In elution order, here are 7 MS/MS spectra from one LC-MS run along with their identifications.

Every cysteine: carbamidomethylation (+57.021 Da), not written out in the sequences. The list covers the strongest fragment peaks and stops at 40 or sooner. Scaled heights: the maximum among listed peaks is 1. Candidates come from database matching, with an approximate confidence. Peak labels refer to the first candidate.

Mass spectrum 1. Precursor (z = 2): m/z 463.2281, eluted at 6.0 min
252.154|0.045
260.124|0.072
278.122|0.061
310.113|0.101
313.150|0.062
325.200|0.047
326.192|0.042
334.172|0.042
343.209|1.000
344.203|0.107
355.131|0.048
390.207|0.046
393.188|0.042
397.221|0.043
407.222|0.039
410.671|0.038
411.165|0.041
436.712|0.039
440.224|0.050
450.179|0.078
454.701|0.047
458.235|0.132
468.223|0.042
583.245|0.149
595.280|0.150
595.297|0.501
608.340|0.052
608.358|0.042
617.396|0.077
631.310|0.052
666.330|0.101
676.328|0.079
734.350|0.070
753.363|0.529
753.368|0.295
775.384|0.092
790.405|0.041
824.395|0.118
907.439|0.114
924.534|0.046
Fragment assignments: 343.209: y3+; 458.235: y4+; 595.297: y5+; 666.330: y6+; 753.363: y7+; 824.395: y8+; 260.124: b3+; 468.223: b5+; 583.245: b6+; 325.200: y3-H2O+; 440.224: y4-H2O+; 313.150: b4-H2O+; 411.165: int(SAHD)
Best candidate: TASAHDPAR (prob. 99%)
PTMs: none | Intensity explained: 60% | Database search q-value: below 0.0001 | Species: Caulobacter vibrioides

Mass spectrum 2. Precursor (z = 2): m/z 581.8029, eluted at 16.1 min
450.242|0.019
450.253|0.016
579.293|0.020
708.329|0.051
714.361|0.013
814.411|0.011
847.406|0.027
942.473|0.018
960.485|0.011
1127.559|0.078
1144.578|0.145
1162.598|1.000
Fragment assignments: 450.242: y3+; 579.293: y4+; 708.329: y5+; 847.406: y6-NH3+; 1162.598: precursor+
Best candidate: QAVREEQFR (prob. 90%)
PTMs: none | Intensity explained: 79% | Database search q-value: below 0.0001 | Species: Caulobacter vibrioides

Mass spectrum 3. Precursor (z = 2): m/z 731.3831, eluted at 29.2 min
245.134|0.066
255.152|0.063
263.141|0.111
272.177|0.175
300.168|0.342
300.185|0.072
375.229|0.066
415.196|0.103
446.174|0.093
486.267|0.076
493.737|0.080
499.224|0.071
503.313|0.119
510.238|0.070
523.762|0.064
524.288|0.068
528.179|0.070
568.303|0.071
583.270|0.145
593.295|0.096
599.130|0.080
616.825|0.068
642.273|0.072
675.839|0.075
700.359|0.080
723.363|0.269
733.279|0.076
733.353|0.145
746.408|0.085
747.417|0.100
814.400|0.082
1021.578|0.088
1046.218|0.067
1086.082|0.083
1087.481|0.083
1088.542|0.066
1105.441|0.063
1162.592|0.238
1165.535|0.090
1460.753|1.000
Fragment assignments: 375.229: y3+; 503.313: y4+; 746.408: y6+; 524.288: y9++; 1162.592: y10+; 300.168: b2+; 415.196: b3+; 272.177: a2+
Best candidate: LWDTVTNEKLDK (prob. 90%)
PTMs: none | Intensity explained: 24% | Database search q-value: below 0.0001 | Species: Caulobacter vibrioides

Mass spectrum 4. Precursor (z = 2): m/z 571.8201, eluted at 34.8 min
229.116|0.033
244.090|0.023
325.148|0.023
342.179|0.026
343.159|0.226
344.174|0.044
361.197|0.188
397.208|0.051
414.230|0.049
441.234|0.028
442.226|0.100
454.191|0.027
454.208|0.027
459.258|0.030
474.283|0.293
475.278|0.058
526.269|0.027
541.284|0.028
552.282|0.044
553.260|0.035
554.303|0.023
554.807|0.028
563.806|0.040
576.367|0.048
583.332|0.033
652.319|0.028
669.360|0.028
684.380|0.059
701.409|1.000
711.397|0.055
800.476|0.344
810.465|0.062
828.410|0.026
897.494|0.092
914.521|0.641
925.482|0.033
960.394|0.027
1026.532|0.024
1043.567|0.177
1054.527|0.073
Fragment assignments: 361.197: y2+; 474.283: y3+; 701.409: y5+; 800.476: y6+; 914.521: y7+; 1043.567: y8+; 229.116: b2+; 343.159: b3+; 442.226: b4+; 669.360: b6+; 344.174: y2-NH3+; 684.380: y5-NH3+; 897.494: y7-NH3+; 1026.532: y8-NH3+; 325.148: b3-H2O+; 552.282: b5-H2O+; 553.260: b5-NH3+; 652.319: b6-NH3+; 244.090: int(EN); 342.179: int(NVQ)
Best candidate: VENVQVIWR (prob. 99%)
PTMs: none | Intensity explained: 82% | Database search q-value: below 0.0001 | Species: Caulobacter vibrioides

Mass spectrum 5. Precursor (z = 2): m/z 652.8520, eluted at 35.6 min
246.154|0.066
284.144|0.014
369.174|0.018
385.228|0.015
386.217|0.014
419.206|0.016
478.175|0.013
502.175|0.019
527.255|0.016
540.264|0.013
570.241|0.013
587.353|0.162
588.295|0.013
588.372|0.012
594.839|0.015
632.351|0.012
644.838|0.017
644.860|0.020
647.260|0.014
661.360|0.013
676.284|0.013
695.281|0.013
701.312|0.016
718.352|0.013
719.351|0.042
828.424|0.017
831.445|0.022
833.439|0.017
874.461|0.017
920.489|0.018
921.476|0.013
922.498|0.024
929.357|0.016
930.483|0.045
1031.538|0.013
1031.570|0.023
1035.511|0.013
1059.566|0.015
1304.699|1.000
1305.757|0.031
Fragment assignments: 246.154: y2+; 587.353: y5+; 920.489: y8+; 1035.511: y9+; 718.352: b6+; 831.445: b7+; 1059.566: b9+; 1304.699: precursor+
Best candidate: LRDFADLVEAR (prob. 99%)
PTMs: none | Intensity explained: 70% | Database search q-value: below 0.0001 | Species: Caulobacter vibrioides

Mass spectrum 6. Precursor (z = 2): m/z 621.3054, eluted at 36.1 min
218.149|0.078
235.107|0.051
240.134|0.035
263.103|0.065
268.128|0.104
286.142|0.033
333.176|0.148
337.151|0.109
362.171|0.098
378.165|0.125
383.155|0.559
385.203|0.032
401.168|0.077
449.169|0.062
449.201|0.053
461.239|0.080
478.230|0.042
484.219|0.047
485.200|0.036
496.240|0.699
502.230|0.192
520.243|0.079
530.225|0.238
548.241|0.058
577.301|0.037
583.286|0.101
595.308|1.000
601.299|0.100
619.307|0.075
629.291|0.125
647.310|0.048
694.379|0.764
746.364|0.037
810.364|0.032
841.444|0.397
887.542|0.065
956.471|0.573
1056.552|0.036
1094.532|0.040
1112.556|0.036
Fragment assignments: 218.149: y2+; 333.176: y3+; 496.240: y4+; 595.308: y5+; 694.379: y6+; 841.444: y7+; 956.471: y8+; 1112.556: y10+; 286.142: b3+; 401.168: b4+; 548.241: b5+; 647.310: b6+; 746.364: b7+; 478.230: y4-H2O+; 577.301: y5-H2O+; 1094.532: y10-H2O+; 268.128: b3-H2O+; 383.155: b4-H2O+; 530.225: b5-H2O+; 629.291: b6-H2O+; 520.243: a5+; 619.307: a6+; 235.107: int(DF-CO); 263.103: int(DF); 362.171: int(VDF); 378.165: int(VYD); 449.201: int(VYDA); 461.239: int(VDFV)
Best candidate: EGVDFVVYDAK (prob. 99%)
PTMs: none | Intensity explained: 87% | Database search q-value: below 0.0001 | Species: Caulobacter vibrioides

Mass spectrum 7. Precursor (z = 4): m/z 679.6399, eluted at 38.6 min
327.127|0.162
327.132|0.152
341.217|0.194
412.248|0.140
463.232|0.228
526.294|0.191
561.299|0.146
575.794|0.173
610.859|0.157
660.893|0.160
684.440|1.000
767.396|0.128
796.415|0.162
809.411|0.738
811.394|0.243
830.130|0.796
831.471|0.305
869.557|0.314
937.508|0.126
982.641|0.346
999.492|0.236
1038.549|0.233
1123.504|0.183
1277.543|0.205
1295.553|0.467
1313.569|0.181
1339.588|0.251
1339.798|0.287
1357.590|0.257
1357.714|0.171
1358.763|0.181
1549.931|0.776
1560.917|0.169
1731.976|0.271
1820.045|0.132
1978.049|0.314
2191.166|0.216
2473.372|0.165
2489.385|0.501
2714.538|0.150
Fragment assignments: 684.440: y6+; 869.557: y8+; 982.641: y9+; 1339.798: y12+; 1549.931: y14+; 830.130: y22+++; 796.415: b7+; 1038.549: b9+; 327.132: int(PDN)
Best candidate: KVPDNIENKQPLIEDLGKPLTVVR (prob. 90%)
PTMs: none | Intensity explained: 36% | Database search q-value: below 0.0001 | Species: Caulobacter vibrioides
Another precursor seems to contribute: NIIANPNCSTAQLVVALKPLHDEAK (4+), giving 341.217: b3+; 809.411: y7+; 937.508: y8+; 1560.917: y14+; 2191.166: y20+

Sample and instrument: The analysed material came from Caulobacter vibrioides NA1000. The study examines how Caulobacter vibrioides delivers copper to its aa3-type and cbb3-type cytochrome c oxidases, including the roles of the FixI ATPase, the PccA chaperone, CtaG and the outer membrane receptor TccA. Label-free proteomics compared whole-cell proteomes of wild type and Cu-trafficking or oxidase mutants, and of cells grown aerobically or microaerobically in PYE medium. Sample conditions: strain: NA1000; material: whole cells. The proteins underwent trypsin digestion. Instrument: timsTOF Pro.